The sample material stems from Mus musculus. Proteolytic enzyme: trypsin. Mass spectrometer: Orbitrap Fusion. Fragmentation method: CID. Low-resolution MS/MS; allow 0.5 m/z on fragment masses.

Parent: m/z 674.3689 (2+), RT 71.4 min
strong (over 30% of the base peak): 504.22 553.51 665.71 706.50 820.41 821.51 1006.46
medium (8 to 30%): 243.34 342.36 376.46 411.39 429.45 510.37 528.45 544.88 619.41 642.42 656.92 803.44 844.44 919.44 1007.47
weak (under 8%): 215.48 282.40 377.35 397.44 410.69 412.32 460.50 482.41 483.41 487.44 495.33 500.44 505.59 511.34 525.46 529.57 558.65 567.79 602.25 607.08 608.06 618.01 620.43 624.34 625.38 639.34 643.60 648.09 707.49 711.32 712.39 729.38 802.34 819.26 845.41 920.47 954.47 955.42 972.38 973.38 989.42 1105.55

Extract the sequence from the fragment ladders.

From precursor m/z 674.3689 and charge 2+, the neutral mass comes to 1346.723 Da.

y series, read from the C-terminus, starting from water plus a proton (19.018):
y1 376.46: +357.44 = K(+229.16)
y3 619.41: +242.95 = maybe D + Q, or E + N, or G + W, or R + S; order not shown
y4 706.50: +87.09 = S
y5 820.41: +113.91 = N
y6 919.44: +99.03 = V
y7 1006.46: +87.02 = S
y8 1105.55: +99.09 = V
Intact peptide (MH+) less the final y ion: 242.18 = maybe E + L/I, or N + Q; order not shown

b series, N-terminal residue first, counted from a proton (1.007):
b2 243.34: +242.33 = maybe E + L/I, or N + Q; order not shown
b3 342.36: +99.02 = V
b4 429.45: +87.09 = S
b5 528.45: +99.00 = V
b6 642.42: +113.97 = N
b7 729.38: +86.96 = S
b8 844.44: +115.06 = D
b9 972.38: +127.94 = Q
MH+ - H2O - last b ion: 357.34 = K(+229.16)

Reading, N- to C-terminus: <242.33>VSVNSDQK[TMT6plex] (unresolved stretches are given as masses).

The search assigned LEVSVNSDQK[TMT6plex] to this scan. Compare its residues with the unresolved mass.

LE weighs 242.127, for the gap of 242.33.
Its calculated mass is 1346.724 Da, and the precursor gives 1346.723.

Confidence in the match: 99%
Explained peaks:
- b2, 243.34
- b3, 342.36
- y1, 376.46
- y1 iso1, 377.35
- b4-H2O, 411.39
- b4-H2O iso1, 412.32
- b4, 429.45
- y6^2, 460.50
- y2-NH3, 487.44
- y2 or y7^2, 504.22
- b5-H2O, 510.37
- b5-H2O iso1, 511.34
- b5, 528.45
- b5 iso1, 529.57
- y8^2, 553.51
- y9^2, 618.01
- y3, 619.41
- y3 iso1, 620.43
- b6-H2O, 624.34
- b6, 642.42
- b6 iso1, 643.60
- prec-H2O^2, 665.71
- y4, 706.50
- y4 iso1, 707.49
- b7-H2O, 711.32
- b7-NH3, 712.39
- b7, 729.38
- y5-NH3, 803.44
- y5, 820.41
- y5 iso1, 821.51
- b8, 844.44
- b8 iso1, 845.41
- y6, 919.44
- y6 iso1, 920.47
- b9-H2O, 954.47
- b9-NH3, 955.42
- b9, 972.38
- b9 iso1, 973.38
- y7, 1006.46
- y7 iso1, 1007.47
- y8, 1105.55